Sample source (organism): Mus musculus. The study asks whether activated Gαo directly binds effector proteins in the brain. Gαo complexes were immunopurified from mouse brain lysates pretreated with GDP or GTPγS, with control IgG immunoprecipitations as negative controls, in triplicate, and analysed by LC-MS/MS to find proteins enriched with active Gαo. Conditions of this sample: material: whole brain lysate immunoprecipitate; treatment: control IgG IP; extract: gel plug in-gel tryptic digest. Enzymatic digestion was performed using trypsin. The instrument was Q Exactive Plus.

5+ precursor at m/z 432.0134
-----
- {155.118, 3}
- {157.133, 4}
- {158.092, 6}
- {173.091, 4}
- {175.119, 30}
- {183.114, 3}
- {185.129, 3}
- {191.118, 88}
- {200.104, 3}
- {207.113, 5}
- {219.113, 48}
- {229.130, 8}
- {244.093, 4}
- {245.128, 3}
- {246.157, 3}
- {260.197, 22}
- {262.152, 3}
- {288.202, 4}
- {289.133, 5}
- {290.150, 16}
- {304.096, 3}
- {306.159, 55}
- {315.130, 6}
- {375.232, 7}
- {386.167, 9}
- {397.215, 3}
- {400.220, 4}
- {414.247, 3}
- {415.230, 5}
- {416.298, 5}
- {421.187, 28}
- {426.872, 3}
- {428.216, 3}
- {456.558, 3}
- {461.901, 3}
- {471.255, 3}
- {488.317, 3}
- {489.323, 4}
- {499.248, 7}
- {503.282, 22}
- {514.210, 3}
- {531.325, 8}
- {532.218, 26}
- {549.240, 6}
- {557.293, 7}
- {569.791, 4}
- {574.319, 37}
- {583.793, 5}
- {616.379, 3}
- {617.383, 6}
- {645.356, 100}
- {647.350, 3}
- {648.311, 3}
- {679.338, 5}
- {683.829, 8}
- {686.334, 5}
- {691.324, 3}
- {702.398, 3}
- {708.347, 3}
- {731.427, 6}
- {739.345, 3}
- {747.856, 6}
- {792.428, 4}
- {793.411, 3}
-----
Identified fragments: y1-NH3 at 158.092; y1 at 175.119; b2-NH3 at 183.114; y2-NH3 at 289.133; y2 at 306.159; y3 at 421.187; y4-NH3 at 532.218; y4 at 549.240; b5 at 557.293; b10++ at 583.793; b11++ at 648.311; b12++ at 683.829; b6 at 686.334; b13-NH3++ at 739.345; b13++ at 747.856
Ranking:
1. KALEDETKNHEAQIQDMR (99%)
Mods: none | Chemical formula: C88H146N28O33S | Calculated monoisotopic mass: 2155.0328 Da | Error: -1.0 ppm | Bonds covered: 10 of 17 | Order taken from the database: K1-D5, T7-H10